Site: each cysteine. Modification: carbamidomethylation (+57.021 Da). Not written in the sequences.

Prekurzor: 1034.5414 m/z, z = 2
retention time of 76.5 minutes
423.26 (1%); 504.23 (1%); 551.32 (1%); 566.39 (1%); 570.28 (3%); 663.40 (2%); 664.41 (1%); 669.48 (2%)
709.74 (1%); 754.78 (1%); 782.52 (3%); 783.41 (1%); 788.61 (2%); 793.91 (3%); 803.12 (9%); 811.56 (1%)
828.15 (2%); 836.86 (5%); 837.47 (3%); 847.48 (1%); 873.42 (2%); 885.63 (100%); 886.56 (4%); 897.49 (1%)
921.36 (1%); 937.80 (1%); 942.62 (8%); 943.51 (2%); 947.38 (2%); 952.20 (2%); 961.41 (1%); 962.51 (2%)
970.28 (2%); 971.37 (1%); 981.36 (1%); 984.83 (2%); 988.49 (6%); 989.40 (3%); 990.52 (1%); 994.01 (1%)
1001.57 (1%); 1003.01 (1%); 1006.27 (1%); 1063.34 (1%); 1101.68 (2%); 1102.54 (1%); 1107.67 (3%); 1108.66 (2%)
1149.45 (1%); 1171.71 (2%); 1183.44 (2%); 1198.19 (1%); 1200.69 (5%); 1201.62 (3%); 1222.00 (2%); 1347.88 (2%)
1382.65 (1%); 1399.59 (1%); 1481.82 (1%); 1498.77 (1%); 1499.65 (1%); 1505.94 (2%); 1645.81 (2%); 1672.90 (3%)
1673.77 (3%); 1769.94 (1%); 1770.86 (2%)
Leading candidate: ALNPPPEQNPLDLVFKEF [99%]
Elemental formula: C97H146N22O28; Calculated mass: 2067.0677 Da; Precursor error: +0.3 ppm; Cleavages seen: 8 of 17; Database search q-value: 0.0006; Protein's organism: Trypanosoma cruzi; Neutral mass: 2067.068 Da; Order not fixed by the main ion series: A1-L2, P5-N9, P10-L11, L13-V14, F15-E17
Peak labels:
m/z 570.28: y4
m/z 782.52: y6
m/z 1107.67: y9
m/z 1672.90: y14
m/z 836.86: y14^2
m/z 885.63: y15^2
m/z 942.62: y16^2
m/z 1171.71: b11
m/z 952.20: b17^2
m/z 783.41: y6+i
m/z 1108.66: y9+i
m/z 1673.77: y14+i

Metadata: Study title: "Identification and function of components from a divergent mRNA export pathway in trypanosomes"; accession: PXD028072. Organism of origin: Trypanosoma cruzi Dm28c. Sample conditions: strain: Dm28c; treatment: pull-down bait TcSub2. Digestion enzyme: trypsin. Acquired on LTQ Orbitrap XL ETD. Fragment tolerance: 0.5 m/z.